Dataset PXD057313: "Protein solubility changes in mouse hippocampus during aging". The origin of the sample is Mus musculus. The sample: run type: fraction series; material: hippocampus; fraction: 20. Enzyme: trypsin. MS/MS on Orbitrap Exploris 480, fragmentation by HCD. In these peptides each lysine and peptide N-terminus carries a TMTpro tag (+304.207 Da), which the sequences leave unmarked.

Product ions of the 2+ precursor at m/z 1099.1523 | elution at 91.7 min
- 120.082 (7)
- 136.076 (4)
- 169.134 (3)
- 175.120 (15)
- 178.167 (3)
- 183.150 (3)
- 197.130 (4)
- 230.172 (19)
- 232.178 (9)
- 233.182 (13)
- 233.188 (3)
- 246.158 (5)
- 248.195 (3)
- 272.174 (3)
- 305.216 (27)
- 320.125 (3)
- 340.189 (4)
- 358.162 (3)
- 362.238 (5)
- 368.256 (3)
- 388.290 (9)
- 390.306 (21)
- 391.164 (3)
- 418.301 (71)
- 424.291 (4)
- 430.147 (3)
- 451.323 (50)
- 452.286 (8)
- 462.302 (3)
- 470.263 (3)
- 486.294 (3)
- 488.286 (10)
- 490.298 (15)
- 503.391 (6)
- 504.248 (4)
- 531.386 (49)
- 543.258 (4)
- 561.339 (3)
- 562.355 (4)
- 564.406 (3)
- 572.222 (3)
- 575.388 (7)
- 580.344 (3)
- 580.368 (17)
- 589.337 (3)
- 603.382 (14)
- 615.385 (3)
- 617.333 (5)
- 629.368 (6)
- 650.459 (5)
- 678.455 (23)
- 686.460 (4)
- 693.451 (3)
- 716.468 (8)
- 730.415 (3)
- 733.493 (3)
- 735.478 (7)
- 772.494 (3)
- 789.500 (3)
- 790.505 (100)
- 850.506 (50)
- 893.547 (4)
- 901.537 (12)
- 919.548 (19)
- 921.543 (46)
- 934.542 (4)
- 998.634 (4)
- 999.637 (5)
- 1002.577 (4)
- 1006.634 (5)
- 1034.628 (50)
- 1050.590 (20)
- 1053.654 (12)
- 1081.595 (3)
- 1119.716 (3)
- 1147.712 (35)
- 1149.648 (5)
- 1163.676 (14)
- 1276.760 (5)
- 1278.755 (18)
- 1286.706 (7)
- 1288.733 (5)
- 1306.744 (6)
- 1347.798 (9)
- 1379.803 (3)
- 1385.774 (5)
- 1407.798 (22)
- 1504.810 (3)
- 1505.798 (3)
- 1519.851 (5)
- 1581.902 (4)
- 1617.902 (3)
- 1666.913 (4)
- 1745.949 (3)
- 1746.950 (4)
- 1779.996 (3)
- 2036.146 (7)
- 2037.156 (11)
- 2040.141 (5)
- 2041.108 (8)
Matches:
1. LIFGDALLMEPLEK (confidence 99%)
PTMs: only the fixed ones | Chemical formula: C90[13C]14H171N17[15N]4O27S | Precursor mass error: +8.0 ppm | Share of listed intensity explained: 68% | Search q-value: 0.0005 | Measured neutral mass: 2196.290 Da | Stretches of unproven order: none
Annotation: 120.082 = imm(F), 305.216 = whole tag, 320.125 = int FGD, 340.189 = int EPL, 390.306 = a_1, 391.164 = int FGDA, 418.301 = b_1, 451.323 = y_1, 503.391 = a_2, 531.386 = b_2, 562.355 = y_2-H2O, 580.368 = y_2, 650.459 = a_3, 678.455 = b_3, 693.451 = y_3, 735.478 = b_4, 772.494 = y_4-H2O, 790.505 = y_4, 850.506 = b_5, 893.547 = a_6, 901.537 = y_5-H2O, 919.548 = y_5, 921.543 = b_6, 1006.634 = a_7, 1034.628 = b_7, 1050.590 = y_6, 1119.716 = a_8, 1147.712 = b_8, 1163.676 = y_7, 1276.760 = y_8, 1278.755 = b_9, 1347.798 = y_9, 1379.803 = a_10, 1407.798 = b_10, 1519.851 = y_11, 1666.913 = y_12, 1779.996 = y_13